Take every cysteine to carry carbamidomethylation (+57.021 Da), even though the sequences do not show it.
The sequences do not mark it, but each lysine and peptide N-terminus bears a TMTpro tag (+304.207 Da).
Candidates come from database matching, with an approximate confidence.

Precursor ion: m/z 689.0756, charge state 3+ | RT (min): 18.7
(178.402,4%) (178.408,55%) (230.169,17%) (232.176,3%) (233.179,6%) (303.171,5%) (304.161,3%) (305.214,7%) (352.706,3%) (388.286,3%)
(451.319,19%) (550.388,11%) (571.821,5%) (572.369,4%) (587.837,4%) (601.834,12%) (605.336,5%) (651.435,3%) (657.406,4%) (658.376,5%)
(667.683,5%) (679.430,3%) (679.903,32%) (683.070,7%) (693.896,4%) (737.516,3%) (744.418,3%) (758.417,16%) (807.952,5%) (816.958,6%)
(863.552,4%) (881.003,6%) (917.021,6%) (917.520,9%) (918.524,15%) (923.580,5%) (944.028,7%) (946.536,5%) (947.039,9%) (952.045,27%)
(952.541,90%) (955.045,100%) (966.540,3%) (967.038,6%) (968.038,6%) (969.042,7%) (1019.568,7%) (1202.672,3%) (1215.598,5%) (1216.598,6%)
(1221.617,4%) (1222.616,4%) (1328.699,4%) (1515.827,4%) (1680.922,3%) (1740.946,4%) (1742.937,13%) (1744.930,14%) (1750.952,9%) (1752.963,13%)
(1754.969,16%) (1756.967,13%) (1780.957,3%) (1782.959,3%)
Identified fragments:
| m/z | ion |
|---|---|
| 451.319 | y1 +K |
| 550.388 | y2 +V |
| 679.430 | y3 +E |
| 863.552 | y5 +LA |
| 571.821 | y7^2 +QE[Cation:Na] |
| 1328.699 | y9 +GE |
| 737.516 | b1 +K |
| 923.580 | b3 +GE |
| 1202.672 | b5 +QE[Cation:Na] |
| 601.834 | b5^2 |
| 658.376 | b6^2 +L |
| 693.896 | b7^2 +A |
| 1515.827 | b8 +E |
| 758.417 | b8^2 |
| 807.952 | b9^2 +V |
| 683.070 | precursor-H2O^3 |
| 305.214 | tag ion |
Peptide matches:
* KGEQELAEVK + a sodium ion in place of a proton (+21.982 Da) (site open) (90%)
Protein: Neutral amino acid transporter A (SLC1A4, P43007); Position in protein: 484-493; Protein's organism: Homo sapiens

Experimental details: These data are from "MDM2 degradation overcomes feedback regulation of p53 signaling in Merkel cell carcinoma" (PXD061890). The sample under study is from Homo sapiens. Peptides were produced with trypsin as the protease. For these measurements the instrument was Orbitrap Fusion Lumos and fragmentation was done by HCD.